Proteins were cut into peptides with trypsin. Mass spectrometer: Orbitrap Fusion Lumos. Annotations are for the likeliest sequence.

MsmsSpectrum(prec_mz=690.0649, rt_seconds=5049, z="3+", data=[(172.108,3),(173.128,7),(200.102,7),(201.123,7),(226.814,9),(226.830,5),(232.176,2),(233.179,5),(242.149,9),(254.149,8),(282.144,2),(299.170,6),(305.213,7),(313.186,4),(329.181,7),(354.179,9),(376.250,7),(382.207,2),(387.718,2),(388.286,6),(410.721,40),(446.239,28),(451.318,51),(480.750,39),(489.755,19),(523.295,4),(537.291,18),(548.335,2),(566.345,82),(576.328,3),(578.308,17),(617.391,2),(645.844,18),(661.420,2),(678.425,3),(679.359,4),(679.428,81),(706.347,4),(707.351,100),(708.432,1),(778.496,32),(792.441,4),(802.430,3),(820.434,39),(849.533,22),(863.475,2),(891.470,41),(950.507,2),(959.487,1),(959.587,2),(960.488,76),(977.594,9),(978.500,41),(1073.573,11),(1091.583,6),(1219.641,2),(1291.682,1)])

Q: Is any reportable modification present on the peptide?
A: Yes, namely a TMTpro tag on the N-terminus and a TMTpro tag on K14.

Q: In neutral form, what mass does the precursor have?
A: The m/z less the proton mass (1.00728), all multiplied by 3, is 2067.173 Da.

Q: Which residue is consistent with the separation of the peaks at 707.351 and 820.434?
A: The peaks are 113.083 apart, matching leucine or isoleucine (L/I) with residue mass 113.084.

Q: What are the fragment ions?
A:
707.35: b4
566.35: y2
679.43: y3
960.49: b7-H2O
451.32: y1
978.50: b7
891.47: b6
820.43: b5
778.50: y4
849.53: y5
578.31: b3
1073.57: b8-H2O
242.15: internal-IQ
977.59: y6
201.12: internal-SI
200.10: internal-QA
376.25: b1
305.21: intact tag
173.13: internal-SI-CO
329.18: internal-SIQ
1091.58: b8
299.17: internal-QAV
679.36: a4
792.44: a5
313.19: internal-IQA
172.11: internal-QA-CO
802.43: b5-H2O
950.51: a7
548.34: y2-H2O
1219.64: b9
661.42: y3-H2O
863.48: a6
959.59: y6-H2O

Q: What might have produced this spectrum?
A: (tmtpro)-ASDELASIQAVIDK(tmtpro)
Certainty: 0.99

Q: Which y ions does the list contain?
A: y1, y2, y3, y4, y5 and y6.

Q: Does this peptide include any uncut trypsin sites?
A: Count: 0.

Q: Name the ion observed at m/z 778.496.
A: The peak at m/z 778.496 is assigned to y4, which represents the last 4 residues (VIDK), charge 1+.